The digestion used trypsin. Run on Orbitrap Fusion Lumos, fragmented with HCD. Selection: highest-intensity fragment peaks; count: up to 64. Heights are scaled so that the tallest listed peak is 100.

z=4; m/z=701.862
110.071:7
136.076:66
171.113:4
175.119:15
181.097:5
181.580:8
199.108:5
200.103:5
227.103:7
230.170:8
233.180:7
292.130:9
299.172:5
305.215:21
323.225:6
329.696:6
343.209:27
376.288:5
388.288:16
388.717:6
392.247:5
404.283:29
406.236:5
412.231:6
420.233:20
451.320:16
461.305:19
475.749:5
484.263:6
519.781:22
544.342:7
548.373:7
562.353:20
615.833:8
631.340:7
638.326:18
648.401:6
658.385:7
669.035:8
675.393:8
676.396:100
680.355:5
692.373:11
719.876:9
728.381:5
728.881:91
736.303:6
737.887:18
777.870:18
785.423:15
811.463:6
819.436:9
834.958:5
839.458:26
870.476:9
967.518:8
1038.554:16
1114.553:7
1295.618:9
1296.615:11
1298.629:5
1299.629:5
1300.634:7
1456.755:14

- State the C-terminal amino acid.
  Arginine [R].

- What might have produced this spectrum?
  (tmtpro)-VGTNYQAVIPEC(cam)K(tmtpro)PES(ph)PAR
Certainty: 99%

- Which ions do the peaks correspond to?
  676.396 → b4
728.881 → y10-H3PO4^2
136.076 → Y immonium
404.283 → b1
343.209 → y3
839.458 → b5
305.215 → intact tag
562.353 → b3
461.305 → b2
638.326 → y6-H3PO4
777.870 → y10^2
1038.554 → b7
175.119 → y1
785.423 → y11-H3PO4^2
1456.755 → y10-H3PO4
870.476 → y13-H3PO4^2
819.436 → int. PEC(cam)K(tmtpro)
292.130 → int. YQ
967.518 → b6
615.833 → y8-H3PO4^2
544.342 → b3-H2O
227.103 → int. PE
658.385 → b4-H2O
736.303 → y6
811.463 → a5
412.231 → y4-H3PO4
648.401 → a4
680.355 → y9-H3PO4^2
834.958 → y12-H3PO4^2
376.288 → a1
299.172 → int. QAV
200.103 → int. QA
199.108 → int. PE-CO
171.113 → int. AV

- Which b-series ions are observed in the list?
  b1, b2, b3, b4, b5, b6 and b7.

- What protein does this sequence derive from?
  REST corepressor 2 (RCOR2, Q8IZ40), residues 48 to 66.

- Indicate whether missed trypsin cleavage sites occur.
  The peptide contains none.

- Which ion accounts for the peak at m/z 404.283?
  That's b1 at m/z 404.283, in other words the first residue (V), charge 1+.